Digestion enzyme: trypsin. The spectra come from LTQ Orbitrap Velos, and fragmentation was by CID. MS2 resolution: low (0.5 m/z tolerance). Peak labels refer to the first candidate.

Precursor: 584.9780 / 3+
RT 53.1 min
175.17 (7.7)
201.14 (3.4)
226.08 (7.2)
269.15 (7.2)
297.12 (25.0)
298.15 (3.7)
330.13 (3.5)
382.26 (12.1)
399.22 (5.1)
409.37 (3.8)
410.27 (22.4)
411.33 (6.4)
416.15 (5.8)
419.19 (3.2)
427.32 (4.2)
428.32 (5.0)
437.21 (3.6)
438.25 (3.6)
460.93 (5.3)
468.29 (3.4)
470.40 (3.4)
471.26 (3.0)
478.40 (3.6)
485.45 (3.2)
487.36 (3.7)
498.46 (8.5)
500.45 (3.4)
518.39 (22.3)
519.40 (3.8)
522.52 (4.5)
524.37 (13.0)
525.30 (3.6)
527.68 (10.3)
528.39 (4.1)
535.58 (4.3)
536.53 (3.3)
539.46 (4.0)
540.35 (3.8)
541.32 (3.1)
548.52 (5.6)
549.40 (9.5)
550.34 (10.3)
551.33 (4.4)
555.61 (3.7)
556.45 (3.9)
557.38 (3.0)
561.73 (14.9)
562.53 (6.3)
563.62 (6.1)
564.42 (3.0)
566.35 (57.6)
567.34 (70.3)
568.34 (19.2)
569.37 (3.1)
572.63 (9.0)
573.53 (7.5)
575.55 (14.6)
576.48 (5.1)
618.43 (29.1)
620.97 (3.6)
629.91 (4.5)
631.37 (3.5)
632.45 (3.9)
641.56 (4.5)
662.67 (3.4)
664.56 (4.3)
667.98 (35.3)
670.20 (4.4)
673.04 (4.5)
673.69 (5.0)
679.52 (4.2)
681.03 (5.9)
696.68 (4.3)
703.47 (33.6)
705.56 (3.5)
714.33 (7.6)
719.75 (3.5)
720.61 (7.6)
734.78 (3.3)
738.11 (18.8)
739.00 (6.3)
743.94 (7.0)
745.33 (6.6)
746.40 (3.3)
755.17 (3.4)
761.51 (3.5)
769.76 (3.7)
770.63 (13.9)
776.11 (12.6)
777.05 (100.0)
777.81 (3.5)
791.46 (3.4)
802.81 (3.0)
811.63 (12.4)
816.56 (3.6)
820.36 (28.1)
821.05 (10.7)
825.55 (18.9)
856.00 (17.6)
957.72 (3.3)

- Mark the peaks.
  - y1, 175.17
- b2, 201.14
- b4, 419.19
- b5 or y8^2, 518.39
- y9^2, 561.73
- y10^2, 618.43
- b6, 631.37
- y11^2, 667.98
- y12^2, 703.47
- y13^2, 777.05
- y6, 791.46
- y14-H2O^2, 811.63
- y14^2, 820.36

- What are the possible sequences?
  LSFAVLSDEKM[+15.9949]EVLR
P(correct): 0.99
Other possibilities: none found

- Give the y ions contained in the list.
  y1, y6, y9, y10, y11, y12, y13 and y14.